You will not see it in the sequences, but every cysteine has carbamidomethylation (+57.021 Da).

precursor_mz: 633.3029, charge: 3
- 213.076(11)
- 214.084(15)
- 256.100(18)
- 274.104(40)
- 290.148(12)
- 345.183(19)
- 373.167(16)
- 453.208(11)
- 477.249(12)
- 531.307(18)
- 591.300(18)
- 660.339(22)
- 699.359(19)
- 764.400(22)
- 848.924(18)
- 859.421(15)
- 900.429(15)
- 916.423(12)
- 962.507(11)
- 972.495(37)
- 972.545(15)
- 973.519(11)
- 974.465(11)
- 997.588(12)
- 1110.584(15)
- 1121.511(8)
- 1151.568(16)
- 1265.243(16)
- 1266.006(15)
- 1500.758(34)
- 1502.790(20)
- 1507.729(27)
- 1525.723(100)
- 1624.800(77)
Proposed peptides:
#1 DSAVESQAHEAIEQIDR, probability 90%
Modifications: none | Calculated mass: 1896.8813 Da | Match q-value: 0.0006 | Order taken from the database: D1-A3, E5-Q7, A8-I12, E13-I15, D16-R17
Annotation:
- 213.076(11) ?
- 214.084(15) ?
- 256.100(18) ?
- 274.104(40) b3
- 290.148(12) y2
- 345.183(19) ?
- 373.167(16) b4
- 453.208(11) ?
- 477.249(12) ?
- 531.307(18) ?
- 591.300(18) y10^2+
- 660.339(22) y5
- 699.359(19) ?
- 764.400(22) ?
- 848.924(18) ?
- 859.421(15) ?
- 900.429(15) ?
- 916.423(12) ?
- 962.507(11) ?
- 972.495(37) ?
- 972.545(15) ?
- 973.519(11) ?
- 974.465(11) ?
- 997.588(12) ?
- 1110.584(15) ?
- 1121.511(8) ?
- 1151.568(16) ?
- 1265.243(16) ?
- 1266.006(15) ?
- 1500.758(34) ?
- 1502.790(20) ?
- 1507.729(27) y13-H2O
- 1525.723(100) y13
- 1624.800(77) y14

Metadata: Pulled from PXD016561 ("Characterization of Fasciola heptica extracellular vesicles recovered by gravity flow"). The sample was taken from Fasciola hepatica. Recorded for this sample: material: extracellular vesicles from excretory-secretory products; time: adult stage, 5 h culture; extract: gravity flow dialysis isolation. The digest was prepared with trypsin.